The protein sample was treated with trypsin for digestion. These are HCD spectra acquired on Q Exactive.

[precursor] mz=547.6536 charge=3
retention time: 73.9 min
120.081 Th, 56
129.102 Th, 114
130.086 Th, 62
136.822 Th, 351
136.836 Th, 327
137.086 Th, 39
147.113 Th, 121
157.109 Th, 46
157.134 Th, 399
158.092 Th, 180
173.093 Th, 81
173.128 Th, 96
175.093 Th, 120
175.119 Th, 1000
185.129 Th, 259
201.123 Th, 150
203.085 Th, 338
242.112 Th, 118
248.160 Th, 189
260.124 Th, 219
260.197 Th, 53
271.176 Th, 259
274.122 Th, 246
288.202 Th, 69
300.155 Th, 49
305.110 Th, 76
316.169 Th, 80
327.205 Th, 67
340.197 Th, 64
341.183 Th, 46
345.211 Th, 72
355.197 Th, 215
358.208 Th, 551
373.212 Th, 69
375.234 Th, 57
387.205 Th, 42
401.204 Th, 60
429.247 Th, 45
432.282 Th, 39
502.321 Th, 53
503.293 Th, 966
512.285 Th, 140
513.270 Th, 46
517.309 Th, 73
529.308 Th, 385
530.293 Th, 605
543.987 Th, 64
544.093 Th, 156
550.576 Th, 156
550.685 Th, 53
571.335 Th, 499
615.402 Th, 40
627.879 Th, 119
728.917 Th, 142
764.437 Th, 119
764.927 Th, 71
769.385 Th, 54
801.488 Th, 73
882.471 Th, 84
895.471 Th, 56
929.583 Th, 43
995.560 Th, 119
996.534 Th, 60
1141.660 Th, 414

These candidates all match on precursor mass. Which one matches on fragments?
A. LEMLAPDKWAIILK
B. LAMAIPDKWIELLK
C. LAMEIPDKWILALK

(B)

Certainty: 0.99
Fragment matches: y9(2+) = 571.335, y9 = 1141.660, a2 = 157.134, b2 = 185.129, AMA internal = 274.122, y12(2+) = 728.917, y1 = 147.113, y13(2+) = 764.437, y10(2+) = 627.879, y1-H2O = 129.102, b3 = 316.169, y6 = 801.488, y1-NH3 = 130.086, PDKWIE internal = 769.385, y2 = 260.197, y4 = 502.321, PDK internal = 341.183, y7 = 929.583, b4 = 387.205, y5 = 615.402